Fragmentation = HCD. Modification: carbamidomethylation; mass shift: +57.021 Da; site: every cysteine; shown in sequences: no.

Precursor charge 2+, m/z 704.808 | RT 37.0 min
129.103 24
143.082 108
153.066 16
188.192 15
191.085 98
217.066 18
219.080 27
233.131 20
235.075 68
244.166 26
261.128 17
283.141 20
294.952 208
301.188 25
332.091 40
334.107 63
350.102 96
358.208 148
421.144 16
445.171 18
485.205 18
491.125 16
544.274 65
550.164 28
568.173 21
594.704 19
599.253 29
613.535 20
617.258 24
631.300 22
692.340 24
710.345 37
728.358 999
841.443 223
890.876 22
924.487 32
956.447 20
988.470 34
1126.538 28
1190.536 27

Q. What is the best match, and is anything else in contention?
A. SMDSM(+15.99)LPSGEGGPK, high, 95%

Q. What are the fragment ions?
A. {"244.17": "y(2)", "301.19": "y(3)", "358.21": "y(4)", "544.27": "y(6)", "631.30": "y(7)", "728.36": "y(8)", "841.44": "y(9)", "988.47": "y(10)", "1190.54": "y(12)", "219.08": "b(2)", "334.11": "b(3)", "421.14": "b(4)", "568.17": "b(5)", "129.10": "y(1)-H2O", "710.35": "y(8)-H2O", "1126.54": "y(12)-CH4SO", "550.16": "b(5)-H2O", "617.26": "b(6)-CH4SO", "191.09": "a(2)", "217.07": "int. SM(+15.99)-H2O", "233.13": "int. M(+15.99)L-CO", "235.08": "int. SM(+15.99)", "261.13": "int. M(+15.99)L", "332.09": "int. DSM(+15.99)-H2O", "350.10": "int. DSM(+15.99)"}

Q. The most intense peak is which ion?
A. m/z 728.358 is due to y(8), that is, the last 8 residues (PSGEGGPK), charge 1+.

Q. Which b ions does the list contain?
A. b2, b3, b4 and b5.